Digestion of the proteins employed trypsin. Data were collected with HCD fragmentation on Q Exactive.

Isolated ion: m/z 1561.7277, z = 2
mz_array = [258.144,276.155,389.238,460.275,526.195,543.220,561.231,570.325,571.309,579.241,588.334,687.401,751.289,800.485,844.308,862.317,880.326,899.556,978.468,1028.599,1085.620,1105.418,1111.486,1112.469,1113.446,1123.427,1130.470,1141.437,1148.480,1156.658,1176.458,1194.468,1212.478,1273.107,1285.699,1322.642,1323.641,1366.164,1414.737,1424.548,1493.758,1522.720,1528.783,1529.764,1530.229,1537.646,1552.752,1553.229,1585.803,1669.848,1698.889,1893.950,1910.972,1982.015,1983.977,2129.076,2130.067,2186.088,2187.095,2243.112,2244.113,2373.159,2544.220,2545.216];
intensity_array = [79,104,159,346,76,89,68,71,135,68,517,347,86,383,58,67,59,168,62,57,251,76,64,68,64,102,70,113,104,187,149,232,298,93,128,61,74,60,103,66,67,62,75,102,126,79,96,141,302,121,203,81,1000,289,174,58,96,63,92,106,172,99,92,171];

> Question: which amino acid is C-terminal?
K (lysine).

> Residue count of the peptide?
Length: 31 residues.

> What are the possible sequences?
GM(ox)STSVGDEGGFAPDLGNEEAGEVLVQAIEK 99%

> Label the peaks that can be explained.
258.14: y2-H2O | 276.16: y2 | 389.24: y3 | 460.28: y4 | 561.23: b6-H2O | 570.33: y5-H2O | 571.31: y5-NH3 | 579.24: b6 | 588.33: y5 | 687.40: y6 | 751.29: b8 | 800.49: y7 | 862.32: b9-H2O | 880.33: b9 | 899.56: y8 | 1028.60: y9 | 1085.62: y10 | 1113.45: a12 | 1123.43: b12-H2O | 1141.44: b12 | 1148.48: b13-CH4SO | 1156.66: y11 | 1194.47: b13-H2O | 1212.48: b13 | 1285.70: y12 | 1414.74: y13 | 1424.55: b15 | 1528.78: y14 | 1537.65: b16 | 1553.23: parent-NH3++ | 1585.80: y15 | 1698.89: y16 | 1893.95: y18-NH3 | 1910.97: y18 | 1982.02: y19 | 2129.08: y20 | 2130.07: y20 isotope | 2186.09: y21 | 2187.10: y21 isotope | 2243.11: y22 | 2244.11: y22 isotope | 2544.22: y25 | 2545.22: y25 isotope

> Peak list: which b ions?
b6, b8, b9, b12, b13, b15 and b16.

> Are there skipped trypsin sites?
No site was missed.